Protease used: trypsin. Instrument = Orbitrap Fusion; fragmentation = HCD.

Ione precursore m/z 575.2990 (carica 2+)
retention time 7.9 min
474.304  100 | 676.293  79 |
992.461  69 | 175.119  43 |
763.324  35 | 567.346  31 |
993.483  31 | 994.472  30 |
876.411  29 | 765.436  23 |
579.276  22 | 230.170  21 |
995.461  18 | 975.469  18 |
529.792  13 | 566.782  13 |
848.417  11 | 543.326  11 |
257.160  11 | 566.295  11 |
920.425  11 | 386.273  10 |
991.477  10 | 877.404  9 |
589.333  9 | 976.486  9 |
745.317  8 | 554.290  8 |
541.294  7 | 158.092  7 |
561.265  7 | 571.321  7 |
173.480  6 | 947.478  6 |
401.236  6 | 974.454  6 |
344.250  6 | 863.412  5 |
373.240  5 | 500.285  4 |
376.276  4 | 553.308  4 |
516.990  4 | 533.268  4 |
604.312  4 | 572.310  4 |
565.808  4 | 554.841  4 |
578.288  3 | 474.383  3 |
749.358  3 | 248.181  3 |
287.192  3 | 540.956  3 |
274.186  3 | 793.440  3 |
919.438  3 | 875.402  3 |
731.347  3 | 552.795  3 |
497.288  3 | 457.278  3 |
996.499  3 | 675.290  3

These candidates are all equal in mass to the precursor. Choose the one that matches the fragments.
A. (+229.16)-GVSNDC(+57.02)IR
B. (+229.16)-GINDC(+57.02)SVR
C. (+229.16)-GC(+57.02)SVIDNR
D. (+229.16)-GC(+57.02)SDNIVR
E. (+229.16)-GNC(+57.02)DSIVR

Select E ((+229.16)-GNC(+57.02)DSIVR).

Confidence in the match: 99%
Annotated peaks:
474.304: y4
676.293: b4
175.119: y1
763.324: b5
876.411: b6
230.170: intact tag
975.469: b7
566.782: prec-NH3²⁺
848.417: a6
257.160: y2-NH3
566.295: prec-H2O²⁺
589.333: y5
745.317: b5-H2O
158.092: y1-NH3
561.265: b3
571.321: y5-H2O
947.478: a7
401.236: b2
863.412: y7
373.240: a2
533.268: a3
572.310: y5-NH3
749.358: y6
287.192: b1
274.186: y2
731.347: y6-H2O
457.278: y4-NH3